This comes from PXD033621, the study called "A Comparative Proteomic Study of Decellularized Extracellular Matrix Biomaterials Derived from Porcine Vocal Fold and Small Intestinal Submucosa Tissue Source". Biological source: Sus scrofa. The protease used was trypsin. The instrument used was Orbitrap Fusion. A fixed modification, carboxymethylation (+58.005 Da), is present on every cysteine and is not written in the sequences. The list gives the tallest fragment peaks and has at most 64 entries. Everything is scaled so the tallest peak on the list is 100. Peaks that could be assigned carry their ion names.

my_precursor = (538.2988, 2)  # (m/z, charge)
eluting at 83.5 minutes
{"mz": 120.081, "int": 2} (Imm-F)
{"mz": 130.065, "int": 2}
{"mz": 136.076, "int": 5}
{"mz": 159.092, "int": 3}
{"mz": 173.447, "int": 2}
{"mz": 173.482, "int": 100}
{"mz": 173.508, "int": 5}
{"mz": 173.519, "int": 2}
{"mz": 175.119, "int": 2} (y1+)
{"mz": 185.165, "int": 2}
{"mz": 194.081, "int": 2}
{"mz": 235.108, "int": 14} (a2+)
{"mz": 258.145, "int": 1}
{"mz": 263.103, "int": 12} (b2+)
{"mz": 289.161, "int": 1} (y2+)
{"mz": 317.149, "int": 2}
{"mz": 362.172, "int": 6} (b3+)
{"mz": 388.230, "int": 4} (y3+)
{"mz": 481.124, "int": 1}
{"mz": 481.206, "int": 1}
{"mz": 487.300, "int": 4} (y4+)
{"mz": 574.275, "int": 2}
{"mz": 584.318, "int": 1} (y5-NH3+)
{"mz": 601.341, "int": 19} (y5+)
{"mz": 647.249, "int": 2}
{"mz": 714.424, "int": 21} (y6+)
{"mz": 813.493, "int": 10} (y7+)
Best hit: N(+0.98)FVINVVNR
Confidence: 98%
Modifications: deamidation on N1
Formula: C48H78N14O14
Calculated monoisotopic mass: 1074.5822 Da
Intensity explained: 42%
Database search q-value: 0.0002
Neutral mass: 1074.583 Da